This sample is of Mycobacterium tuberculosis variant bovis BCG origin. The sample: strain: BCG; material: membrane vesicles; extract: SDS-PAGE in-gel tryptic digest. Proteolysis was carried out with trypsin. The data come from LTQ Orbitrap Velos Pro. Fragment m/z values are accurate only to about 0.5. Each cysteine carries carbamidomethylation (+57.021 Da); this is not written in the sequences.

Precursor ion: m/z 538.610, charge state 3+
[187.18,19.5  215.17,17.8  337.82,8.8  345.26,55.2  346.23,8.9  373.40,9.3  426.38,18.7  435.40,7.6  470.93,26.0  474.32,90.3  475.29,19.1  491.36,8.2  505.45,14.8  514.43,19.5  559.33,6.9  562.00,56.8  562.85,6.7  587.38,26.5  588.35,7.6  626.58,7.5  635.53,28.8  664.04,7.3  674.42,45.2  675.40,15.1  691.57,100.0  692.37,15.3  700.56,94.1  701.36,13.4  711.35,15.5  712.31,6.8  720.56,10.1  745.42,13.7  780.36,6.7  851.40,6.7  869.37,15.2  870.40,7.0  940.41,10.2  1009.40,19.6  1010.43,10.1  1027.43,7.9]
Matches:
#1 TIFEGYSAASIEGIR (confidence 99%)
PTMs: none; Calculated monoisotopic mass: 1612.8097 Da; Share of listed intensity explained: 90%; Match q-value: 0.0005; From protein: Type 1 encapsulin shell protein (enc, I6WZG6); Residues: 118-132; Neutral mass: 1612.808 Da; Residues whose order the peaks leave open: T1-I2, F3-E4, G5-Y6, S7-A8
Annotated peaks: 187.18 = a2; 215.17 = b2; 337.82 = y6^2; 345.26 = y3; 373.40 = y7^2; 426.38 = b8-H2O^2; 435.40 = b8^2; 470.93 = b9^2; 474.32 = y4; 475.29 = y4 iso1; 491.36 = b4; 505.45 = b10-H2O^2; 514.43 = b10^2; 562.00 = b11-H2O^2 or y11^2; 587.38 = y5; 588.35 = y5 iso1; 635.53 = b12^2; 664.04 = b13^2; 674.42 = y6; 675.40 = y6 iso1; 691.57 = y13-H2O^2; 700.56 = y13^2; 711.35 = b6; 712.31 = b6 iso1; 720.56 = b14^2; 745.42 = y7; 780.36 = b7-H2O; 851.40 = b8-H2O; 869.37 = b8; 870.40 = b8 iso1; 940.41 = b9; 1027.43 = b10